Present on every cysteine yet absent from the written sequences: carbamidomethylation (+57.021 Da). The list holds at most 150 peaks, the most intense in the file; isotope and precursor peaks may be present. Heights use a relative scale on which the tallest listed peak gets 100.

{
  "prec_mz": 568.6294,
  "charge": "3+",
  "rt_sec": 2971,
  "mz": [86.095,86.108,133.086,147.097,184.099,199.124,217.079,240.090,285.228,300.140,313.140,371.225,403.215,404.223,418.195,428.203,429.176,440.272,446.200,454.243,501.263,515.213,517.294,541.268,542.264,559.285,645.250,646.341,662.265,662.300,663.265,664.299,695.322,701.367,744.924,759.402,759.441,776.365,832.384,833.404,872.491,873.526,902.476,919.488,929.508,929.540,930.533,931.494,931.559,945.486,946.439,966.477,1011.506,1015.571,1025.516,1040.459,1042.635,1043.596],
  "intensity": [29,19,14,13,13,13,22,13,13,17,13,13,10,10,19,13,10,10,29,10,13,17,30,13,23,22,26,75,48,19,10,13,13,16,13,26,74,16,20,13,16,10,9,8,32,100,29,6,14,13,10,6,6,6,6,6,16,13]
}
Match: TDPSNFLGILEQEIK
ID confidence: 99%
Mods: none
Theoretical neutral mass: 1702.8778 Da
Precursor error: -6.7 ppm
Backbone bonds with an ion: 8 of 14
Marked peaks: 86.095 immonium L/I | 217.079 b2 | 371.225 y3-H2O | 515.213 b5 | 517.294 y4 | 559.285 int PSNFL | 645.250 b6-NH3 | 646.341 y5 | 832.384 b8 | 872.491 y7 | 929.540 y8 | 945.486 b9 | 1042.635 y9

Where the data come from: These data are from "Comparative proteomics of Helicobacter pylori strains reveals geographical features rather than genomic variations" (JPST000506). Experimental condition: organism: Helicobacter pylori. Protease for the digest: trypsin.